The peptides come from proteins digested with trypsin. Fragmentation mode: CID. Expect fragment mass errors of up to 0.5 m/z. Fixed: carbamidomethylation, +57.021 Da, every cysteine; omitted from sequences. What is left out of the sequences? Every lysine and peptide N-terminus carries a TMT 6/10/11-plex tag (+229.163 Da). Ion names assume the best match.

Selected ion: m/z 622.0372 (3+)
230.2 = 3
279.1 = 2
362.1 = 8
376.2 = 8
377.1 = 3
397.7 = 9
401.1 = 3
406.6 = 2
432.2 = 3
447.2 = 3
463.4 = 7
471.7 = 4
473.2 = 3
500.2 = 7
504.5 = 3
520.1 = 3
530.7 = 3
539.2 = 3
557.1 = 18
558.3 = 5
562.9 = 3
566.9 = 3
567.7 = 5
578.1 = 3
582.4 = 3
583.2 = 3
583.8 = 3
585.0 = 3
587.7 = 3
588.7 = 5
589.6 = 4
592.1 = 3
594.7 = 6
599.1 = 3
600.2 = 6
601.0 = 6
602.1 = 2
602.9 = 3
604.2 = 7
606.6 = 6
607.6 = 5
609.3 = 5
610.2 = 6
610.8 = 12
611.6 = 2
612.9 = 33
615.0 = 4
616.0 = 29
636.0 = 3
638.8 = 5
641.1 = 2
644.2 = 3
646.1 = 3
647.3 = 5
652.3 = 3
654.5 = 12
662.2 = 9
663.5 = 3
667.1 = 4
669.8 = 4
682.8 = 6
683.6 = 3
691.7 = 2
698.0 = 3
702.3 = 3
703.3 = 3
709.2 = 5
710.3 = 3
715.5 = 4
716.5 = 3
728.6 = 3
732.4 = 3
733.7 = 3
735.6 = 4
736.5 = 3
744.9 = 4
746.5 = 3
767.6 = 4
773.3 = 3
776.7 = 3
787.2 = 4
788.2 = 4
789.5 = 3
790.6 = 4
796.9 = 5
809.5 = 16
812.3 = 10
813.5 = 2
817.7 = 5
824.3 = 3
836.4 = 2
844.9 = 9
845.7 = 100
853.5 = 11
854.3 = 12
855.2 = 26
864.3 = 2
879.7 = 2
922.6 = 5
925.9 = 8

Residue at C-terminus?
Arginine (R).

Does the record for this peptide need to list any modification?
Modifications to report: none.

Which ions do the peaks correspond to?
401.1 → b2+ +GN
500.2 → b3+ +V
812.3 → b7+
845.7 → b15++
809.5 → y7-NH3+
557.1 → y5+ or b4+
654.5 → y12++ or b11++
616.0 → prec-H2O+++
813.5 → b7+ iso1

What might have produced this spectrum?
GNVGPSALLIRPGIDR - 0.99